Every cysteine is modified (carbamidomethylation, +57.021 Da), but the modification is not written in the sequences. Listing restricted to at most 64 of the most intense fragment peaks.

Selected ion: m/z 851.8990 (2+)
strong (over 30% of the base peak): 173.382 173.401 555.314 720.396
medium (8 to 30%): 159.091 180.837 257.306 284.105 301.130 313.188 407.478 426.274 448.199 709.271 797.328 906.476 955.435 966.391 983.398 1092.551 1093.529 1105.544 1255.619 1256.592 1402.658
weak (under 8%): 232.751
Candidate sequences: {"WNFYDAWPSKIEF": "90%"}
Theoretical neutral mass: 1701.7827 Da
Intensity explained: 61%
Bonds covered: 5 of 12
Source protein: T4-like virus tail tube protein gp19 (FEAC_09130, A0A0D8FVS7)
Position in protein: 122-134
Species: Ferrimicrobium acidiphilum
Measured neutral mass: 1701.783 Da
Cleavage: one end was not made by the enzyme
Stretches of unproven order: W1-N2, D5-A6, P8-F13
Assigned peaks: {"720.40": "y6", "555.31": "int. PSKIE", "301.13": "b2", "1402.66": "y11", "906.48": "y7", "448.20": "b3", "1255.62": "y10", "983.40": "b7", "159.09": "Imm-W", "1092.55": "y9", "284.11": "b2-NH3", "709.27": "b5-NH3", "966.39": "b7-NH3", "426.27": "int. PSKI", "797.33": "b6", "313.19": "int. PSK"}

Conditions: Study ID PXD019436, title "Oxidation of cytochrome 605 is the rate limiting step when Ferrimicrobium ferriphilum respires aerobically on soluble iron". Source species: Ferrimicrobium acidiphilum DSM 19497. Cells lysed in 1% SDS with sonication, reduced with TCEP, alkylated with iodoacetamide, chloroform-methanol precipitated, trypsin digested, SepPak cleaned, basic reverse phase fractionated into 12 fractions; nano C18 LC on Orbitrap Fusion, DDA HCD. Conditions of this sample: run type: fraction series; strain: DSM 19497; material: cells; fraction: basic reverse phase fraction 04. Digestion of the proteins employed trypsin. The instrument was Orbitrap Fusion, and the fragmentation method was HCD.